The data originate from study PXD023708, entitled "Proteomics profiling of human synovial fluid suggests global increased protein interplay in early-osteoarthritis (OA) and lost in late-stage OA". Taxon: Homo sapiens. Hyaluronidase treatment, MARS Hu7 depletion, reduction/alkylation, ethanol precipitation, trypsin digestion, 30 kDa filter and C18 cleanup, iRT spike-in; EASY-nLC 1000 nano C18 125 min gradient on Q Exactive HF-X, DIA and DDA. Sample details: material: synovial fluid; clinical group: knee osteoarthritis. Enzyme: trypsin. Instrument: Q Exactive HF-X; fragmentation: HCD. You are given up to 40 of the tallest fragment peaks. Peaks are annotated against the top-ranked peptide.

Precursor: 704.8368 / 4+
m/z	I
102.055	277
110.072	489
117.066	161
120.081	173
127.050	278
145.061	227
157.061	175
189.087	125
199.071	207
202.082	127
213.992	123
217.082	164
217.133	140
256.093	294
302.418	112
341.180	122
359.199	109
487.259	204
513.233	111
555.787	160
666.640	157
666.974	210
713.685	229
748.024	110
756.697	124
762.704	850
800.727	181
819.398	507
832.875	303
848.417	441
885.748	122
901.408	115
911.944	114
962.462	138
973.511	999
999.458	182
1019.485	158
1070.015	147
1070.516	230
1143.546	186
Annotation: 359.199 -> y3, 973.511 -> y9, 487.259 -> y9^2, 555.787 -> y10^2, 819.398 -> y15^2, 911.944 -> y16^2, 962.462 -> y17^2, 1019.485 -> y18^2, 1070.015 -> y19^2, 713.685 -> y19^3, 1143.546 -> y20^2, 762.704 -> y20^3, 848.417 -> y23^3, 145.061 -> b2, 999.458 -> b19^2, 666.640 -> b19^3, 127.050 -> b2-18, 256.093 -> b3-18, 513.233 -> b6-18, 117.066 -> a2, 189.087 -> internal-SE-28, 199.071 -> internal-SE-18, 217.082 -> internal-SE, 102.055 -> immonium E, 110.072 -> immonium H, 120.081 -> immonium F, 666.974 -> b19^3 isotope, 1070.516 -> y19^2 isotope
Best hit: GSESGIFTNTK(+57.02)ESSSHHPGIAEFPSR (prob. 0.30); alternatively GSESGIFTNTKESSSH(+57.02)HPGIAEFPSR (prob. 0.05)
Neutral mass: 2815.318 Da